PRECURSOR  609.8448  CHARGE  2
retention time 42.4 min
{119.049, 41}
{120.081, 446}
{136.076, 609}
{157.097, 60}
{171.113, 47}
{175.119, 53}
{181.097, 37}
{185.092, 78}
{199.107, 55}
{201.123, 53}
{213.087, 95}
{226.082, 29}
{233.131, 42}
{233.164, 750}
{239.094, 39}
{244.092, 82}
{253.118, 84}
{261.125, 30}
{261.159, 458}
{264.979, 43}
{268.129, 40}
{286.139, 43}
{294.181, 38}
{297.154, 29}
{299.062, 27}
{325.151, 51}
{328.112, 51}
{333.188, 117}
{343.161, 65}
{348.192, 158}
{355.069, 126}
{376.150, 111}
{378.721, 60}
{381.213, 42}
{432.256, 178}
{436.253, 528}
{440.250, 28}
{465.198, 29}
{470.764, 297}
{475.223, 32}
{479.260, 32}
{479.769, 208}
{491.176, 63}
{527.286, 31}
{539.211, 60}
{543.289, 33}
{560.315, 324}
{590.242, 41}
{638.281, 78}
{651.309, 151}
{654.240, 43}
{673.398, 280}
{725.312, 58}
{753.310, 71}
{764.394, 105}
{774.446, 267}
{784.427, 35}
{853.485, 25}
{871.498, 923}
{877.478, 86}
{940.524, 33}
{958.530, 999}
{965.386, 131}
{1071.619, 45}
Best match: FLSPTLQVASR 0.99
Calculated mass: 1217.6768 Da
Error: -1.5 ppm
Matched intensity: 71%
Cleavages seen: 9 of 10
Protein's organism: Homo sapiens
Fragment matches: y1 (175.119), y3 (333.188), y4 (432.256), y5 (560.315), y6 (673.398), y7 (774.446), y8 (871.498), y8 2+ (436.253), y9 (958.530), y9 2+ (479.769), y10 (1071.619), b2 (261.159), b3 (348.192), y5-NH3 (543.289), y7-H2O 2+ (378.721), y8-H2O (853.485), y9-H2O 2+ (470.764), a2 (233.164), internal SP-CO (157.097), internal VA (171.113), internal PT-H2O (181.097), internal SP (185.092), internal PT (199.107), internal LS (201.123), internal SPT-H2O (268.129), internal SPT (286.139), internal PTLQ (440.250), imm F (120.081)

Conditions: Organism of origin: Homo sapiens. Which fragmentation method? HCD.